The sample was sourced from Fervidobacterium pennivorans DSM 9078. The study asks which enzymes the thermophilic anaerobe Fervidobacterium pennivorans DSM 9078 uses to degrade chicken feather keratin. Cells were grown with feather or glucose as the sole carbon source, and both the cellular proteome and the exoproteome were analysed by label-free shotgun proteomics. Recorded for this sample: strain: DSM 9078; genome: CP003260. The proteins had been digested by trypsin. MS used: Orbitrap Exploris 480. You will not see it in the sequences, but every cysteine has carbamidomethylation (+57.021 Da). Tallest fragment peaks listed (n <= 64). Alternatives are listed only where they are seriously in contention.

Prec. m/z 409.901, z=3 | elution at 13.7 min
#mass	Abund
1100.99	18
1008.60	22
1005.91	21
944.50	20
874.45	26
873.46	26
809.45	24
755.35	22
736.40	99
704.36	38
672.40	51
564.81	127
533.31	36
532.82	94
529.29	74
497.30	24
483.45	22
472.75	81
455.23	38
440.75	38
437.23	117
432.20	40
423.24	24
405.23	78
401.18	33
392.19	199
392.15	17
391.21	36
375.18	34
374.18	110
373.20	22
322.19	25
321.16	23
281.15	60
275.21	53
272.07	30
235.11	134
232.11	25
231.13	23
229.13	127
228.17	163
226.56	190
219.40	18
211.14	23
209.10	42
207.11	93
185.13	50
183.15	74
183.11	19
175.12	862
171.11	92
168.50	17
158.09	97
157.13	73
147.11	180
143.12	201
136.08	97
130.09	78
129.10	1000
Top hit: VAIAHGM[Oxidation]ASVKK
Match confidence: near certain, 99%
Elemental formula: C53H94N16O15S | Backbone bonds with an ion: 7 of 11 | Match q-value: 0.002 | Organism: Fervidobacterium pennivorans | Neutral mass: 1226.681 Da
Explained peaks: 147.11 [y1+], 275.21 [y2+], 736.40 [y7+], 873.46 [y8+], 437.23 [y8++], 944.50 [y9+], 472.75 [y9++], 529.29 [y10++], 564.81 [y11++], 171.11 [b2+], 129.10 [y1-H2O+], 130.09 [y1-NH3+], 672.40 [y7-CH4SO+], 405.23 [y8-CH4SO++], 440.75 [y9-CH4SO++], 497.30 [y10-CH4SO++], 532.82 [y11-CH4SO++], 143.12 [a2+], 322.19 [IAH internal]